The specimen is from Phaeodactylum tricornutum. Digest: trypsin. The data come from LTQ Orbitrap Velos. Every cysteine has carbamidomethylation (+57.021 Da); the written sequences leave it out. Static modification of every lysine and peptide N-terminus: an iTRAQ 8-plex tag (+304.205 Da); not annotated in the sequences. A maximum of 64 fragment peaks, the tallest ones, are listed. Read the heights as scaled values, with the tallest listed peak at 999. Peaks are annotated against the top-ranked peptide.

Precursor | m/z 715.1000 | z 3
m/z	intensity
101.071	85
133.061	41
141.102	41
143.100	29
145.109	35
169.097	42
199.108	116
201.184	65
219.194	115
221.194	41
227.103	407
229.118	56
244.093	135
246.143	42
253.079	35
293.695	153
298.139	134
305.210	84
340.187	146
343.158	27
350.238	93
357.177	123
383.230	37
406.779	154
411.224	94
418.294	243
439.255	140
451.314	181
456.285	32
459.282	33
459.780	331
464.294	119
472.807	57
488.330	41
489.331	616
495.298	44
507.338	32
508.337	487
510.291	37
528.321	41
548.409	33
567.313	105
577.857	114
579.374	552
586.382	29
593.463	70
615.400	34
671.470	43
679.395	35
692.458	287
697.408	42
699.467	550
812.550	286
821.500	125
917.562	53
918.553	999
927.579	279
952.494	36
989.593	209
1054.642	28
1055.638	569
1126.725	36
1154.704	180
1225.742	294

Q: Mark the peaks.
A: 451.314 is y1, 508.337 is y2, 579.374 is y3, 692.458 is y4, 821.500 is y5, 918.553 is y6, 459.780 is y6(2+), 989.593 is y7, 495.298 is y7(2+), 418.294 is b1, 489.331 is b2, 586.382 is b3, 699.467 is b4, 812.550 is b5, 927.579 is b6, 1055.638 is b7, 1154.704 is b8, 1225.742 is b9, 671.470 is a4, 141.102 is AP-CO internal, 169.097 is AP internal, 199.108 is PE-CO internal, 227.103 is PE internal, 229.118 is LD internal, 244.093 is DQ internal, 298.139 is APE internal, 340.187 is PEI internal, 343.158 is DQV internal, 357.177 is LDQ internal, 411.224 is APEI internal, 439.255 is PILD internal, 567.313 is PILDQ internal, 101.071 is immonium Q, 305.210 is tag ion

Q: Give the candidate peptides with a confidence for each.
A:
1. LAPILDQVAPEIAGK 99%

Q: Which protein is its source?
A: Thioredoxin domain-containing protein (PTTT1_LOCUS2460, A0A8J9WZI1), residues 15 to 29.